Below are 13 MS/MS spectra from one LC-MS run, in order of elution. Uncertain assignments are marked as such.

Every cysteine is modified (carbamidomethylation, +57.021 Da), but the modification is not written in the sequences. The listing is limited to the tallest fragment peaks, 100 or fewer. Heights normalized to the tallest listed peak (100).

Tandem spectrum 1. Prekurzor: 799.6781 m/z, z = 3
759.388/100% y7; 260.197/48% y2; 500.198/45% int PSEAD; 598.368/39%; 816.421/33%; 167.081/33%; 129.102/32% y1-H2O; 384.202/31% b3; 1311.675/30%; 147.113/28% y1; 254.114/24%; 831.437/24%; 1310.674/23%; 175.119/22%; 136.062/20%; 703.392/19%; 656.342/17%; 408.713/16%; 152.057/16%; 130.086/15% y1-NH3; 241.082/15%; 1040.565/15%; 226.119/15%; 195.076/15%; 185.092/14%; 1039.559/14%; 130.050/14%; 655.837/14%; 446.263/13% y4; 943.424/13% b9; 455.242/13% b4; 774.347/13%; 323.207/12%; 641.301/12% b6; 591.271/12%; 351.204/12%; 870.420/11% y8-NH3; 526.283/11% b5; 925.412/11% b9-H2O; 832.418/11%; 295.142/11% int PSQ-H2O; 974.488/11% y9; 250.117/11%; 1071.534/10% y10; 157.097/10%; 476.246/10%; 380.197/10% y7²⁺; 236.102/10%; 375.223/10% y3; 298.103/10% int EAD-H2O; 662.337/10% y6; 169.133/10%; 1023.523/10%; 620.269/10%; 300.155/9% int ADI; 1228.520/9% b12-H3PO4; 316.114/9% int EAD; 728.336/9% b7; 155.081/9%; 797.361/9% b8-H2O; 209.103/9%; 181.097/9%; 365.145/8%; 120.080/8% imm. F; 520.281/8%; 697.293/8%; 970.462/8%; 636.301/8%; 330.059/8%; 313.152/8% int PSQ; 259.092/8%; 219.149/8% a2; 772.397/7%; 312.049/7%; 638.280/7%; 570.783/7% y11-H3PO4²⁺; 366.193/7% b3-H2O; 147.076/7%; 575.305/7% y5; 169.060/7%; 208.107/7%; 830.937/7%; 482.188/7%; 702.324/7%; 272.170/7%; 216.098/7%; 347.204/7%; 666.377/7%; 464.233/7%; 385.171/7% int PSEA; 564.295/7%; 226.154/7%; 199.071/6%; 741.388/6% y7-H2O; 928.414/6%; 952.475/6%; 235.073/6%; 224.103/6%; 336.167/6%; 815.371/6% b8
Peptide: FVHAADSSQSES(+79.97)PSQPSEADIK
Confidence: high
Other contenders: FVHAADSSQS(+79.97)ESPSQPSEADIK (very low)
The site of the modification is ambiguous.

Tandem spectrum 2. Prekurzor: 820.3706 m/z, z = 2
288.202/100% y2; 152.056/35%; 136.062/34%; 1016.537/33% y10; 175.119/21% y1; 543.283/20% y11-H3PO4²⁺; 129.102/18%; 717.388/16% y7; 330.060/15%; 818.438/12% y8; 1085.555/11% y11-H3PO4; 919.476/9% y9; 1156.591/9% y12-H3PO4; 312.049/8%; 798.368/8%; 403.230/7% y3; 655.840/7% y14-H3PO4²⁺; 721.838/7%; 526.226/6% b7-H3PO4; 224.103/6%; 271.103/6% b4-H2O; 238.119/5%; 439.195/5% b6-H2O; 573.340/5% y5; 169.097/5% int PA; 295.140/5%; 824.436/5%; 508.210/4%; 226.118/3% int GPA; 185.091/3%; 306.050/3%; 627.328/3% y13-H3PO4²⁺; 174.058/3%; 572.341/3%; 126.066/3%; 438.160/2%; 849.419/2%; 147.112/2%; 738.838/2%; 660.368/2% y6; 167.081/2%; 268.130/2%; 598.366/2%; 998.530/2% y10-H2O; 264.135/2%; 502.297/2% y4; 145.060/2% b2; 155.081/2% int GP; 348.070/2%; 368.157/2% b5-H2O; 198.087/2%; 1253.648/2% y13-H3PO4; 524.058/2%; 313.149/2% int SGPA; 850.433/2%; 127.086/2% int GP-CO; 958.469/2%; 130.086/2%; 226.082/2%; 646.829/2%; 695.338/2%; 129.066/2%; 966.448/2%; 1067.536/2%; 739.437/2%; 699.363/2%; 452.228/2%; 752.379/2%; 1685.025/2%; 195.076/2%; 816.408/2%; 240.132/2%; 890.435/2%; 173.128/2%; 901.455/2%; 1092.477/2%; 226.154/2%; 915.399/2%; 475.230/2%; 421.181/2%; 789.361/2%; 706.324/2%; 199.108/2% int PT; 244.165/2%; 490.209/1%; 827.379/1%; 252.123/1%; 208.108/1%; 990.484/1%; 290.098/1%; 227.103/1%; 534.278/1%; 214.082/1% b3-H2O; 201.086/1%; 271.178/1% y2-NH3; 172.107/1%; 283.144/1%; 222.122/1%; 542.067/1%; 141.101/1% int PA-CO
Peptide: SGSGPAS(+79.97)PTTGSAVDIR
Confidence: very high

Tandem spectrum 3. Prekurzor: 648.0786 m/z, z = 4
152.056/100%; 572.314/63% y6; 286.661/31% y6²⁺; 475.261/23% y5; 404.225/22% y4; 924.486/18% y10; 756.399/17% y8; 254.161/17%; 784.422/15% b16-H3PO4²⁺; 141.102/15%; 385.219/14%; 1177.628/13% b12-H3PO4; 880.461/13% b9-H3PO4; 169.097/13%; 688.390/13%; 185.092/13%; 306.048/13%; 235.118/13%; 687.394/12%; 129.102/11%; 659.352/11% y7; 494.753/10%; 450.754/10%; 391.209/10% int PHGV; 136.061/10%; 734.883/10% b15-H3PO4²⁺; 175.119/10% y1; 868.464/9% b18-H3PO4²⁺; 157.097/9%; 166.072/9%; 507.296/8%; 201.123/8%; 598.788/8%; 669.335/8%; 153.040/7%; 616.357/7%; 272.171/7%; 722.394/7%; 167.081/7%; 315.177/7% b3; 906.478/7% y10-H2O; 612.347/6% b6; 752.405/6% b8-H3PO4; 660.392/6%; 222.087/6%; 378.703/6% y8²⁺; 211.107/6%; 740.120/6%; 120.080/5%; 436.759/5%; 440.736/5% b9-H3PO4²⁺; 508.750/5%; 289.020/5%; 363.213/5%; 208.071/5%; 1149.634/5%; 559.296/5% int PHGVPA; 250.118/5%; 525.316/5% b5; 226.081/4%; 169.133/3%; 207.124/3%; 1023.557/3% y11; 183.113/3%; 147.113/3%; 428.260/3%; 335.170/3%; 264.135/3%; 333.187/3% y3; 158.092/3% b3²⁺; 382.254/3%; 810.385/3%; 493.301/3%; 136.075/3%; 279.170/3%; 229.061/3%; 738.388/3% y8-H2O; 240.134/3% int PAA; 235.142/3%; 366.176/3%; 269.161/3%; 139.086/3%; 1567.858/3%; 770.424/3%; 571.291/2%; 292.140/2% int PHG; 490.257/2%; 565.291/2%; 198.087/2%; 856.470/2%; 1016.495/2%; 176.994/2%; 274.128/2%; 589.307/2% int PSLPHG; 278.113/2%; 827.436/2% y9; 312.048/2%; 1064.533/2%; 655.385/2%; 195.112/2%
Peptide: ASRPLSAS(+79.97)QPSLPHGVPAPSPAASAR
Confidence: high
Other contenders: ASRPLSASQPS(+79.97)LPHGVPAPSPAASAR (very low)
The site of the modification is ambiguous.

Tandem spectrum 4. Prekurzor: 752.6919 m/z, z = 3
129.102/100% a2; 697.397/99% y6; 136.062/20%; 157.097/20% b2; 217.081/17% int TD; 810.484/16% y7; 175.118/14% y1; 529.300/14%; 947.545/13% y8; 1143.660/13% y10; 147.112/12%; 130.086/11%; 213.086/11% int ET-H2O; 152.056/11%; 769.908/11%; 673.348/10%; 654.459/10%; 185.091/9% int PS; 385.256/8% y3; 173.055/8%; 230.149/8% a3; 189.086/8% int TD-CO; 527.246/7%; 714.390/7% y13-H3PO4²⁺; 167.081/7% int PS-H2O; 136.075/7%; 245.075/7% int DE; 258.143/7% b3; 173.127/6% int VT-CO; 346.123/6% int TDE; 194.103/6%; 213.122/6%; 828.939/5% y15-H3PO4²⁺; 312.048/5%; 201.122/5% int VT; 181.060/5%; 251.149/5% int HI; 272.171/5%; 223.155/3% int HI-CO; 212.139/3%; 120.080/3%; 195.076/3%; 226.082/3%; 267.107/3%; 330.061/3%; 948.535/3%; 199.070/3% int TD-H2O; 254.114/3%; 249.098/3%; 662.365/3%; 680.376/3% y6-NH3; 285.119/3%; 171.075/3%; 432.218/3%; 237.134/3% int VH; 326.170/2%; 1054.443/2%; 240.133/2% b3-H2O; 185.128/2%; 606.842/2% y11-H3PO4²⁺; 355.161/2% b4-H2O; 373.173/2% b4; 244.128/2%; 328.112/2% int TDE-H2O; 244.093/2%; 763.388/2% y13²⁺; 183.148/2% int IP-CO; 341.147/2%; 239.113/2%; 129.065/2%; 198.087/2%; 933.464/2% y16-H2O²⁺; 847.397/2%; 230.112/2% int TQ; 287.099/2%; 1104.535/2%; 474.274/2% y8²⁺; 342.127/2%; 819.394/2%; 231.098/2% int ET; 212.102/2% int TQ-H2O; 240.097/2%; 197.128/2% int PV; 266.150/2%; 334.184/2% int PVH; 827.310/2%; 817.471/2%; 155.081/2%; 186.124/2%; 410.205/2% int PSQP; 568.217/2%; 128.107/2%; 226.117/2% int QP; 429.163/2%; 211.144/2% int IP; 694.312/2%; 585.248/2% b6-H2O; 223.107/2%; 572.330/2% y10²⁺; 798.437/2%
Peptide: GVTDETQSQS(+79.97)PVHIPSQPIR
Confidence: high

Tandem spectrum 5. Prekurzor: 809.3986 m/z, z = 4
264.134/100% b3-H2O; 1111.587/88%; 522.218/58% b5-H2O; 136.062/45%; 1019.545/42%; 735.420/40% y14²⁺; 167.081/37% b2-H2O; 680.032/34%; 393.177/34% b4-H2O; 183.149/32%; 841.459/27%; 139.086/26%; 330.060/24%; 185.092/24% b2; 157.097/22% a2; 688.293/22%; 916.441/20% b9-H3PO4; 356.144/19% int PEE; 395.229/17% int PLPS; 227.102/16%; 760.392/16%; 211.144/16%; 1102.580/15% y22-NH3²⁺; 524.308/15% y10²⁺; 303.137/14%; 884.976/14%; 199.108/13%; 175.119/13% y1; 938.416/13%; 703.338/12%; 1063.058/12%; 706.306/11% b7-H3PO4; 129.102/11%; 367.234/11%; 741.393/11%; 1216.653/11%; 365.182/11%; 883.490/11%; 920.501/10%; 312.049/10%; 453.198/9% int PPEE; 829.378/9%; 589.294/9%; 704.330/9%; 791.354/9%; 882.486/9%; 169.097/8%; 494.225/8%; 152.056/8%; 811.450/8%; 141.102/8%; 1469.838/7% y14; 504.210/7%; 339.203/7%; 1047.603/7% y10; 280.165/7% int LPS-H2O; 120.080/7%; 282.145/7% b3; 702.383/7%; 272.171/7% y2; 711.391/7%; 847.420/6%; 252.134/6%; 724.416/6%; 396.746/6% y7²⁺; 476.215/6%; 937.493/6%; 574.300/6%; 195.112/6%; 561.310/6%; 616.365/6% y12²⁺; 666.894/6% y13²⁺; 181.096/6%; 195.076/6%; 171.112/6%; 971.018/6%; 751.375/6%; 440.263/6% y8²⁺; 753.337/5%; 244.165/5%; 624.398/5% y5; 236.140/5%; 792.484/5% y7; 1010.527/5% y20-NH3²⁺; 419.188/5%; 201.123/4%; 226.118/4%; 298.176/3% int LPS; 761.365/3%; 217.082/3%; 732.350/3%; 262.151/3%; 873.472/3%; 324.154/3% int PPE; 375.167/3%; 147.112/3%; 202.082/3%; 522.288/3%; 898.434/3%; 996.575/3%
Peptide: SPPEEPS(+79.97)PLPSPTASPNHTLAPASPAPVRPR
Confidence: very low
Other contenders: SPPEEPSPLPSPTAS(+79.97)PNHTLAPASPAPVRPR (very low); S(+79.97)PPEEPSPLPSPTASPNHTLAPASPAPVRPR (very low); SPPEEPSPLPS(+79.97)PTASPNHTLAPASPAPVRPR (very low)
The site of the modification is ambiguous.

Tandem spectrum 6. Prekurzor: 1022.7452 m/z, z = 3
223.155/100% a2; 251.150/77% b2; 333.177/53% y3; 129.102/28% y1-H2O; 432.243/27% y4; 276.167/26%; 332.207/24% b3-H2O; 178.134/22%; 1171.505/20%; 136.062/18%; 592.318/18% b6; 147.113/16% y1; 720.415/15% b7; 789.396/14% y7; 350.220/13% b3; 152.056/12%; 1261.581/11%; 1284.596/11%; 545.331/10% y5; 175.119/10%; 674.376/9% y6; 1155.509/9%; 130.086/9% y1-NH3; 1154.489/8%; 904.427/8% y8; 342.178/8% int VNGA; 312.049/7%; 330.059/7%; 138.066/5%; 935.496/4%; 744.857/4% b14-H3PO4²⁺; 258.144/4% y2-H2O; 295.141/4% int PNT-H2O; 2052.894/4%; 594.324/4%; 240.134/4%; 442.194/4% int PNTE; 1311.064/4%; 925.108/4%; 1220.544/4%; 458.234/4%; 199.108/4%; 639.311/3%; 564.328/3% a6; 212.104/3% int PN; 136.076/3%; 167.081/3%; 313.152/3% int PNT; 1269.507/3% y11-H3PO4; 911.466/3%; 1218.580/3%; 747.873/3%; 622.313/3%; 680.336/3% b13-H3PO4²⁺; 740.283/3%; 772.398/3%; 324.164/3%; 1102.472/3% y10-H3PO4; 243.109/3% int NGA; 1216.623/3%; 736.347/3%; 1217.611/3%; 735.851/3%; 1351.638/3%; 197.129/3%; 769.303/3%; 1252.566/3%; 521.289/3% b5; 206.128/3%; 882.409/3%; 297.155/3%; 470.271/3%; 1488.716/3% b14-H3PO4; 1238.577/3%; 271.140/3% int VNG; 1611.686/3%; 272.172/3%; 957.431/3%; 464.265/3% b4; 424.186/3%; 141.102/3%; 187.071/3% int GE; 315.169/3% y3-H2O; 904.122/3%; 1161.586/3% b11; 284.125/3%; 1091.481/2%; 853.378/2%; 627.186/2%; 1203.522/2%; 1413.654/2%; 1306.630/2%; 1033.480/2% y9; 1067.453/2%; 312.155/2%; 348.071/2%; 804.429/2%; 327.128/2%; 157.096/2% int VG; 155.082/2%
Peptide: HIVNGAKPNTES(+79.97)EEIS(+79.97)S(+79.97)EDDELVGEK
Confidence: high
Other contenders: HIVNGAKPNT(+79.97)ESEEIS(+79.97)S(+79.97)EDDELVGEK (very low)
The site of the modification is ambiguous.

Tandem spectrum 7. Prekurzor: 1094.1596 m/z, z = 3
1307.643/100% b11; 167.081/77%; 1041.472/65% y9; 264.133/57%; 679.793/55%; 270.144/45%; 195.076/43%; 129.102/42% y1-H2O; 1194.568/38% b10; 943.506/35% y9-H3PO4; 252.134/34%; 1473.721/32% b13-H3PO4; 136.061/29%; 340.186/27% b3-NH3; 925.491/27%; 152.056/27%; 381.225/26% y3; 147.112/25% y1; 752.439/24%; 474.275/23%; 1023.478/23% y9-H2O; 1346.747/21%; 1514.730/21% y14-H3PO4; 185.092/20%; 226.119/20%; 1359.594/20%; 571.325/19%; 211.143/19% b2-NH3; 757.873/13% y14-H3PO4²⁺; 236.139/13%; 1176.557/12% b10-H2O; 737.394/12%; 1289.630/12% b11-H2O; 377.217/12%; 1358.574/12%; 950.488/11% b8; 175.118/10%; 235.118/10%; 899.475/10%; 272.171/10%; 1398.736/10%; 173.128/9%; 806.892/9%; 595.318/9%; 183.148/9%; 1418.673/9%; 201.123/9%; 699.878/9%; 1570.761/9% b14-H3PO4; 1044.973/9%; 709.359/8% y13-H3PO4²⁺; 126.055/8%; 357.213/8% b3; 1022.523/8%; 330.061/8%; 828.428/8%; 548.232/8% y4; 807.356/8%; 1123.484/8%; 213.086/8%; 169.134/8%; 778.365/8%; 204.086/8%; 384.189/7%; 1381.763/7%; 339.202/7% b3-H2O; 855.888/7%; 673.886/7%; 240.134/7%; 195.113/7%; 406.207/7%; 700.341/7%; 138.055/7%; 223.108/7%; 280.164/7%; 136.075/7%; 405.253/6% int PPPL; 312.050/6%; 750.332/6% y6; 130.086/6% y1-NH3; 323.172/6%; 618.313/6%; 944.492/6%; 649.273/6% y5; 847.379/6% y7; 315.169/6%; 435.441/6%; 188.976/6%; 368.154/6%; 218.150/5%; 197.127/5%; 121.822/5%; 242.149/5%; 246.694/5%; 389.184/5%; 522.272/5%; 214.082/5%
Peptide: VKEVHDELEDLPS(+79.97)PPPPLS(+79.97)PPPTTS(+79.97)PHK
Confidence: high

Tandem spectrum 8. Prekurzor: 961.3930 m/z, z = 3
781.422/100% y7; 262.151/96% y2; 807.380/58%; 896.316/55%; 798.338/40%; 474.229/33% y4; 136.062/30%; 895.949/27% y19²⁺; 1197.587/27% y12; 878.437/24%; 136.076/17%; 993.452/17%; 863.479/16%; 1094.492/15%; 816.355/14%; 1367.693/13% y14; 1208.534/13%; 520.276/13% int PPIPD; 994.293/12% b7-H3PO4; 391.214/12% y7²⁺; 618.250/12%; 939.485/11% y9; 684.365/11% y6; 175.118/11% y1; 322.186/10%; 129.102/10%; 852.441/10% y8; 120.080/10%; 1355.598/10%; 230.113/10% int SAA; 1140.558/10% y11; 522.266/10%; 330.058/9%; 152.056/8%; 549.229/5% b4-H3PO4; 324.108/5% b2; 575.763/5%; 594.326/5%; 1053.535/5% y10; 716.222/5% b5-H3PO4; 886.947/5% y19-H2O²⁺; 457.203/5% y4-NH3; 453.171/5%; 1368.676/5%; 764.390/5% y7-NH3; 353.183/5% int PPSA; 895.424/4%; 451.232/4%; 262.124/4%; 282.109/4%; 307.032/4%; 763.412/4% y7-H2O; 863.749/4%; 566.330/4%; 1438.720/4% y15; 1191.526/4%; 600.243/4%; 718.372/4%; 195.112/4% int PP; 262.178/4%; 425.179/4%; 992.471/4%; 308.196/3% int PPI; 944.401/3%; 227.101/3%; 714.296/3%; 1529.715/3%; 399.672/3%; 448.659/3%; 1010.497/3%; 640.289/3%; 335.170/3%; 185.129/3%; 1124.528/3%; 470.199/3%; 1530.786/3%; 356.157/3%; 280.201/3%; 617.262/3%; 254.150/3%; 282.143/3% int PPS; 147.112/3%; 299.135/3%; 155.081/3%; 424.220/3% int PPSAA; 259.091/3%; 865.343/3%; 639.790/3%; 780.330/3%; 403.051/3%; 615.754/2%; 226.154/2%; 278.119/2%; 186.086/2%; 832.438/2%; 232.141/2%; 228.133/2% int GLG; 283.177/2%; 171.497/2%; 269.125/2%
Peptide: S(+79.97)RS(+79.97)RS(+79.97)PT(+79.97)PPSAAGLGSNSAPPIPDSR
Confidence: low
Other contenders: S(+79.97)RS(+79.97)RS(+79.97)PTPPS(+79.97)AAGLGSNSAPPIPDSR (very low)
The site of the modification is ambiguous.

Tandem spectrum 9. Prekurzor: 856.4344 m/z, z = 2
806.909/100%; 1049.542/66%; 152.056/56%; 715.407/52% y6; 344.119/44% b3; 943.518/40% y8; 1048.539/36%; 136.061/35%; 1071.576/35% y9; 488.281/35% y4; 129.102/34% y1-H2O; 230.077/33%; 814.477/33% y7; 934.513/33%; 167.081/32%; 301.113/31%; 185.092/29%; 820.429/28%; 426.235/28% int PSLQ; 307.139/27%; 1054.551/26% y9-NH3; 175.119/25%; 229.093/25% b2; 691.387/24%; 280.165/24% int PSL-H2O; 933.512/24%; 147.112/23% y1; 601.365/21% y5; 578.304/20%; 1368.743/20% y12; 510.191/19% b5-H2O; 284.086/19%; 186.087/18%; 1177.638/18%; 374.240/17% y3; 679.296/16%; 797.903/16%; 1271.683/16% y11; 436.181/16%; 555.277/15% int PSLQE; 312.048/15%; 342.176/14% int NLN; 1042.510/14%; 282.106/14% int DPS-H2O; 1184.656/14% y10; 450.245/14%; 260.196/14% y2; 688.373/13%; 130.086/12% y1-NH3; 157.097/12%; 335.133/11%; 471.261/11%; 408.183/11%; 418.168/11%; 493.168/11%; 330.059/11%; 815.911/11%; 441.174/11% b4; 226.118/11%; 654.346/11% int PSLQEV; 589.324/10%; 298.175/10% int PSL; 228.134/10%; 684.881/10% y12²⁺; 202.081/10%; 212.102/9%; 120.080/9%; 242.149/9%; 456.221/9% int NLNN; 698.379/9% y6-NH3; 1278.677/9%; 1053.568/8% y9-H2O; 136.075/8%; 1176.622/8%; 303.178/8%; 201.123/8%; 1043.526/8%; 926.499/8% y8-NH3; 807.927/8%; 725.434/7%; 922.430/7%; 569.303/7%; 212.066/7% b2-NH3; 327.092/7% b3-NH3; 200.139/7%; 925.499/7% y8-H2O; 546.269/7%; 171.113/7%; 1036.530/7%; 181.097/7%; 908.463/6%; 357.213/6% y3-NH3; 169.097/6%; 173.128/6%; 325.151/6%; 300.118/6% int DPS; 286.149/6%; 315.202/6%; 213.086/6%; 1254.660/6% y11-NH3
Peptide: (+43.01)-ANDPSLQEVNLNNIK
Confidence: moderate

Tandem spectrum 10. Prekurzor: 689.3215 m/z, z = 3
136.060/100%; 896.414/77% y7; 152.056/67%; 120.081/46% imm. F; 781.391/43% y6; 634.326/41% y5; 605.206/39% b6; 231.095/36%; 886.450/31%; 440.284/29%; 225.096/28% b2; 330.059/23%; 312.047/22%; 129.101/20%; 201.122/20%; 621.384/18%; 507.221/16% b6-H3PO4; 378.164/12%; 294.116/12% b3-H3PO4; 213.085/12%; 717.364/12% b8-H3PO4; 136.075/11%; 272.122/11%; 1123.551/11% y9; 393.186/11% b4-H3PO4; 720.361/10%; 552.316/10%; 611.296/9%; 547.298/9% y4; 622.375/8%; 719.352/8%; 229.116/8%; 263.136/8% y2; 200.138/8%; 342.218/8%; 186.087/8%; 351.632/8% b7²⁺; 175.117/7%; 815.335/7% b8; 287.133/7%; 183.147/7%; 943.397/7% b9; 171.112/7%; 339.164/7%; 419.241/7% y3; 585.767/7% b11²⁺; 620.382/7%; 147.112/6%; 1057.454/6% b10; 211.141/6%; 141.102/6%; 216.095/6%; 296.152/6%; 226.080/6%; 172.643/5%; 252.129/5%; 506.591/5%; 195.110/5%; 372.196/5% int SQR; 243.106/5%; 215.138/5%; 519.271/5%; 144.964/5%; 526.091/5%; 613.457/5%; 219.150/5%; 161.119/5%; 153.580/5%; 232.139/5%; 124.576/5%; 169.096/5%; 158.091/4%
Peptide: SHS(+79.97)VGGPLQNIDFSQRPF
Confidence: high

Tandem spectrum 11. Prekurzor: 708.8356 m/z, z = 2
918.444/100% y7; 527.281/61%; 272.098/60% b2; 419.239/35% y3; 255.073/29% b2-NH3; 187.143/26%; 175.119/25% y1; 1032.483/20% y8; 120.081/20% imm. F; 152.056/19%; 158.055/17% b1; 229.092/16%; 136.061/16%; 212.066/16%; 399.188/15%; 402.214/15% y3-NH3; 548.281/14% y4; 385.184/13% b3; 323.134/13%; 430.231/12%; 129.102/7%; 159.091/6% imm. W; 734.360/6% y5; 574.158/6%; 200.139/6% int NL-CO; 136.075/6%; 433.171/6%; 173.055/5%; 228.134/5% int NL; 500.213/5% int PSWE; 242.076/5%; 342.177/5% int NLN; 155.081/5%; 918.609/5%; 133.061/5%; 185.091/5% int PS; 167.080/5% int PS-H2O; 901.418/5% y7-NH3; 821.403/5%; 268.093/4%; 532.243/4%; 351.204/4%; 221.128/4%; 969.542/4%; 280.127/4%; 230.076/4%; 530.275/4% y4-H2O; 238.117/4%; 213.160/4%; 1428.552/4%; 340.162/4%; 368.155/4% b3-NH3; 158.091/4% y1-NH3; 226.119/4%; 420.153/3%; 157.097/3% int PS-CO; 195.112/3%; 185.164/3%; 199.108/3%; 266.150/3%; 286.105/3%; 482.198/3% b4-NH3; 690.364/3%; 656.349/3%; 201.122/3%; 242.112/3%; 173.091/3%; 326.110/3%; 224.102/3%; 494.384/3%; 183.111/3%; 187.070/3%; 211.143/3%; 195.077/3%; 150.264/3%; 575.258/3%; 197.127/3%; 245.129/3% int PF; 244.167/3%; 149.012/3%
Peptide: (+43.01)-NNLNPSWEPFR
Confidence: high

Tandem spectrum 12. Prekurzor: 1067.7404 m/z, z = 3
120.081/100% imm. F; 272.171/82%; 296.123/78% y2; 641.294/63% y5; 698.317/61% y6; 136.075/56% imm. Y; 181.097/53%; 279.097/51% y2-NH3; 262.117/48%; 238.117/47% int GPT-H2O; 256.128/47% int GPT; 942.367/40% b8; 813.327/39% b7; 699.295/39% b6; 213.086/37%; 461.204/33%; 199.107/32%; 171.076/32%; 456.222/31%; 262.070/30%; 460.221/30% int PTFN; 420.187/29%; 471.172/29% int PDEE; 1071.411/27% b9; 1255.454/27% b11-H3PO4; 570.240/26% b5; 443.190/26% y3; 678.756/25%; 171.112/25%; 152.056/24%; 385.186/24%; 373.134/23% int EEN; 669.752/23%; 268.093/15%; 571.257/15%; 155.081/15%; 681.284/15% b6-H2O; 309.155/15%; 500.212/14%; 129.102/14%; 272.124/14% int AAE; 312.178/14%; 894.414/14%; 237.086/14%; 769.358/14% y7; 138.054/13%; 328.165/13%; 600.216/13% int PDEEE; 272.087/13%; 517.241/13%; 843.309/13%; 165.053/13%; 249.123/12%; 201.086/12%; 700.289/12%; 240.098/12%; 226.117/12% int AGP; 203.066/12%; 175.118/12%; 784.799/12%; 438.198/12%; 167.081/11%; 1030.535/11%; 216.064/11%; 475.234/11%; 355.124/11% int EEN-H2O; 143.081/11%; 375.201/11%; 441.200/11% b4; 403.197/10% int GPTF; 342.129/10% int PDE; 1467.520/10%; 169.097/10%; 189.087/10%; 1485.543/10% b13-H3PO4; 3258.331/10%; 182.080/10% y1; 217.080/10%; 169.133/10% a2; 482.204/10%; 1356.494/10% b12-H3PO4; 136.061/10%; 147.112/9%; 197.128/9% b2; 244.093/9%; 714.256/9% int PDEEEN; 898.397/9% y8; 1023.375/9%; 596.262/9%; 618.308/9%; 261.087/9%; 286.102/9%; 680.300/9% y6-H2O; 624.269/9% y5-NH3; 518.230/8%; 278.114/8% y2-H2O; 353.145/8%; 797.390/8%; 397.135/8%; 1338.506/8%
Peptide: VPDEEENEES(+79.97)DTETSTSDSAAEAGPTFNY
Confidence: moderate
Other contenders: VPDEEENEESDT(+79.97)ETSTSDSAAEAGPTFNY (very low); VPDEEENEESDTETSTSDS(+79.97)AAEAGPTFNY (very low)
The site of the modification is ambiguous.

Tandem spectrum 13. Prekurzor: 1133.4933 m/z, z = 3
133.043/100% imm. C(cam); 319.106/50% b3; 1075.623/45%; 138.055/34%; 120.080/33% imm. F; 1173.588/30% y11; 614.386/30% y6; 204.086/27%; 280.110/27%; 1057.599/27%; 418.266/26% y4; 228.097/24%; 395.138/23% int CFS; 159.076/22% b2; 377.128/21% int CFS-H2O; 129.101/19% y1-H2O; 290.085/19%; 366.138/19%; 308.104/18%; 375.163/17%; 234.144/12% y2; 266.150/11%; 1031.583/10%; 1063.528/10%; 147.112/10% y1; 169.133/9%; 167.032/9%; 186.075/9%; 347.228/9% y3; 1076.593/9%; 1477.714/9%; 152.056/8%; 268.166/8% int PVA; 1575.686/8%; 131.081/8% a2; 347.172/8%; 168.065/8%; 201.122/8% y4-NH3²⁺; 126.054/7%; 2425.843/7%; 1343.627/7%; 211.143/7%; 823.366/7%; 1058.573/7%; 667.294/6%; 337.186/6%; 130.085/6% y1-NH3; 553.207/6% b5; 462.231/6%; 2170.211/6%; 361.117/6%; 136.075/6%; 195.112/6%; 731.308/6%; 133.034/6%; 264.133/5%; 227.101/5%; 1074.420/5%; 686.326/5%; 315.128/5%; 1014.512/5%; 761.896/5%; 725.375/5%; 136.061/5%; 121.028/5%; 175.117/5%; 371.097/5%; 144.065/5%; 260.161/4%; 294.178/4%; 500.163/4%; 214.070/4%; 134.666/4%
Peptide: SACFSPVSLS(+79.97)PRPCS(+79.97)PFSTPPPTS(+79.97)PVALSK
Confidence: very low
Other contenders: SACFSPVSLSPRPCS(+79.97)PFST(+79.97)PPPTS(+79.97)PVALSK (very low); SACFSPVS(+79.97)LSPRPCS(+79.97)PFSTPPPTS(+79.97)PVALSK (very low); SACFSPVSLS(+79.97)PRPCSPFST(+79.97)PPPTS(+79.97)PVALSK (very low)
The site of the modification is ambiguous.

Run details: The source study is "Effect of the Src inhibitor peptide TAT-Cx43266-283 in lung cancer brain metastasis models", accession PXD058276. The sample under study is from Mus musculus. Digested with trypsin. The mass spectrometer used for acquisition was Q Exactive.